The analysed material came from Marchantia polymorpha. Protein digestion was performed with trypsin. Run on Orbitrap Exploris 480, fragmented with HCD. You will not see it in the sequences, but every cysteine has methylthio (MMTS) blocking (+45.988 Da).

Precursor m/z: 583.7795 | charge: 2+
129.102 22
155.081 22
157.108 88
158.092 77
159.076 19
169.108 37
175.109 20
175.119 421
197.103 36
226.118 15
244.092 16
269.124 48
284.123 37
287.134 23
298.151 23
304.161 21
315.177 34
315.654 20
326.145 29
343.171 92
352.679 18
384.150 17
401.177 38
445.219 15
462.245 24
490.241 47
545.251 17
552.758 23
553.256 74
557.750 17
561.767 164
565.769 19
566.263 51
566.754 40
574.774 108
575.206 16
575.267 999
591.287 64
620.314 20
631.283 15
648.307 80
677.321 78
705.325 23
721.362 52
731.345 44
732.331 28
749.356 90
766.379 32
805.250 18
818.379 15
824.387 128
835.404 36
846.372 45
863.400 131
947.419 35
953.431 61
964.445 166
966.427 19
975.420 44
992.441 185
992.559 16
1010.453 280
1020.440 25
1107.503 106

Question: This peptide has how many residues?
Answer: Number of residues: 10.

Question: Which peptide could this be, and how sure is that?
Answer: RGEFTGTNER 0.99

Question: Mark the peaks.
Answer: 575.267 precursor-17(2+), 175.119 y1, 1010.453 y9, 992.441 b9, 964.445 a9, 863.400 b8, 824.387 y7, 574.774 precursor-18(2+), 343.171 b3, 749.356 b7, 157.108 y1-18, 648.307 b6, 677.321 y6, 158.092 y1-17, 591.287 b5, 953.431 y8, 721.362 a7, 490.241 b4, 846.372 b8-17, 731.345 b7-18, 975.420 b9-17, 401.177 y3-17, 835.404 a8, 197.103 b2-17, 315.177 a3, 326.145 b3-17, 732.331 b7-17, 462.245 a4, 287.134 y2-17, 304.161 y2, 620.314 a6, 315.654 b6-18(2+), 159.076 internal TG, 244.092 internal NE, 631.283 b6-17

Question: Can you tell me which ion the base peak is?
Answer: m/z 575.267 is labelled precursor-17(2+), which refers to the whole peptide after loss of ammonia.

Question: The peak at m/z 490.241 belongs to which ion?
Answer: The identity of the m/z 490.241 peak is b4: the first 4 residues (RGEF), charge 1+.